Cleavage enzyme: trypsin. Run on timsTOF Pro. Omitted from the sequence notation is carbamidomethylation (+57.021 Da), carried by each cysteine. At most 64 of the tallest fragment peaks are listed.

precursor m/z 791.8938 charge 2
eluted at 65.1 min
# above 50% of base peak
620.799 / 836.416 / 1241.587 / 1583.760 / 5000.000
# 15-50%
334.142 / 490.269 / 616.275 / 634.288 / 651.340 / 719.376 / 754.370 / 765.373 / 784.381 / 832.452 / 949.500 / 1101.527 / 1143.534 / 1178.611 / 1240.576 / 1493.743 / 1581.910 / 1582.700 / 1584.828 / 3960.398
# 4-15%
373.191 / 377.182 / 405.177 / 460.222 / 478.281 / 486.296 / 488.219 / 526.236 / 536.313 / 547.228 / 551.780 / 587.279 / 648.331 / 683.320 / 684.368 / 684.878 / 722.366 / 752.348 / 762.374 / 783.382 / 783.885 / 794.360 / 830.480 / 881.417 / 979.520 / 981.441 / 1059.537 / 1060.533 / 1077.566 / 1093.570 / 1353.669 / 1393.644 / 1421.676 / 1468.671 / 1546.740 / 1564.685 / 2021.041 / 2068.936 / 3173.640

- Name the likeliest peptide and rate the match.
  FDAATQIANDEFLK 99%

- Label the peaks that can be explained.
  334.14: b3 | 377.18: a4 | 405.18: b4 | 488.22: b5-H2O | 536.31: y4 | 616.28: b6-H2O | 634.29: b6 | 651.34: y5 | 765.37: y6 | 783.38: p-NH3^2 | 783.89: p-NH3^2 13C | 784.38: p-NH3^2 13C2 | 836.42: y7 | 949.50: y8 | 1059.54: y9-H2O | 1060.53: y9-NH3 | 1077.57: y9 | 1178.61: y10

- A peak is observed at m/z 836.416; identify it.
  The signal at m/z 836.416 is annotated y7: the last 7 residues (ANDEFLK), charge 1+.